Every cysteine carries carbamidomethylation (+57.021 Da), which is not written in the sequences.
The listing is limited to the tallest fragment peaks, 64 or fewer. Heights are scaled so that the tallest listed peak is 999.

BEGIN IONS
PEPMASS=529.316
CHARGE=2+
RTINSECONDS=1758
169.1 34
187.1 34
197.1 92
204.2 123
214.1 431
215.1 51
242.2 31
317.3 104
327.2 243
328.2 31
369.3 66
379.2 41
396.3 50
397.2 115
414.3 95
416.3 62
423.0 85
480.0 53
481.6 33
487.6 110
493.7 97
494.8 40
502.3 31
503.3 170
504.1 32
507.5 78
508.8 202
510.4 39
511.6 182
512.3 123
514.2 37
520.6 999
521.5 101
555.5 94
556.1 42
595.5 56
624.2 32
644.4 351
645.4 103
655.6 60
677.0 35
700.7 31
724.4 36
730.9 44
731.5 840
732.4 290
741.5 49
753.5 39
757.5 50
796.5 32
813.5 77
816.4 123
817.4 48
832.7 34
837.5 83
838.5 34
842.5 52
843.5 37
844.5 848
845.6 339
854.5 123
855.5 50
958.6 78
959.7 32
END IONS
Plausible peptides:
- VNLSLDVIGK, probability 0.99
Monoisotopic mass: 1056.6179 Da | Explained intensity: 71% | Bond coverage: 7 of 9 | Precursor neutral mass: 1056.617 Da | Order taken from the database: L5-D6, G9-K10
Fragment annotation: 187.1 (y2-NH3) | 197.1 (b2-NH3) | 204.2 (y2) | 214.1 (b2) | 317.3 (y3) | 327.2 (b3) | 396.3 (b4-H2O) | 397.2 (b4-NH3) | 414.3 (b4) | 416.3 (y4) | 423.0 (y8++) | 510.4 (b5-NH3) | 514.2 (y5-NH3) | 520.6 (precursor-H2O++) | 644.4 (y6) | 645.4 (y6 isotope) | 724.4 (b7-NH3) | 731.5 (y7) | 732.4 (y7 isotope) | 741.5 (b7) | 837.5 (b8-NH3) | 838.5 (b8-NH3 isotope) | 844.5 (y8) | 845.6 (y8 isotope) | 854.5 (b8) | 855.5 (b8 isotope) | 958.6 (y9) | 959.7 (y9 isotope)

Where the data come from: The material is from Eubacterium limosum. The study asks which enzymes let the human gut acetogen Eubacterium limosum demethylate proline betaine to N-methyl proline. Cells grown on defined medium with proline betaine were profiled by proteomics, and the proteomes were compared with lactate-grown cells to find the proline betaine:tetrahydrofolate methyltransferase system. Sample details: strain: ATCC 8486; material: cells; medium: defined medium with 50 mM proline betaine; treatment: growth substrate proline betaine. The digest was prepared with trypsin. Data were collected on Orbitrap Fusion. Expect fragment mass errors of up to 0.5 m/z.